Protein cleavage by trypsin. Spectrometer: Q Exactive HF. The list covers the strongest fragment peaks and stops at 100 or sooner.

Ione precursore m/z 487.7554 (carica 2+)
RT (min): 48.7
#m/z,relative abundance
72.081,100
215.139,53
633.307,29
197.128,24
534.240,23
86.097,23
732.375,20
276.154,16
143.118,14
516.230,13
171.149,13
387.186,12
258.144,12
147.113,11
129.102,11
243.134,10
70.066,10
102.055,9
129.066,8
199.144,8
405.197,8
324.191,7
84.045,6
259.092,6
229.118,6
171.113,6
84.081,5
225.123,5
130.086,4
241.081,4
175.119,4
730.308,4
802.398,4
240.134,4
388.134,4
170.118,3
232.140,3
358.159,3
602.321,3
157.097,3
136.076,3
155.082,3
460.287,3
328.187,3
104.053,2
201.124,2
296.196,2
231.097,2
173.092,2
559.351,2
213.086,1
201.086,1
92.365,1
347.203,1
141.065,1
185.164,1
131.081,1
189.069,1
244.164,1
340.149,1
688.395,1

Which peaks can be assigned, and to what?
147.113 y1 +K
276.154 y2 +E
405.197 y3 +E
534.240 y4 +E
633.307 y5 +V
732.375 y6 +V
243.134 b2 +EI
129.102 y1-H2O
130.086 y1-NH3
258.144 y2-H2O
387.186 y3-H2O
516.230 y4-H2O
225.123 b2-H2O
324.191 b3-H2O
102.055 a1
215.139 a2
171.149 internal VV-CO
199.144 internal VV
201.124 internal VE-CO
229.118 internal VE
231.097 internal EE-CO
241.081 internal EE-H2O
259.092 internal EE
328.187 internal VVE
340.149 internal VEE-H2O
358.159 internal VEE
388.134 internal EEE
72.081 immonium V
84.045 immonium E-H2O
84.081 immonium K-NH3
86.097 immonium L/I

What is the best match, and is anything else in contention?
EIVVEEEK [99%]

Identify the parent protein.
Plasma membrane-associated cation-binding protein 1 (LOC100786734, I1MGS2), residues 159 to 166 (shared; other genes: 1).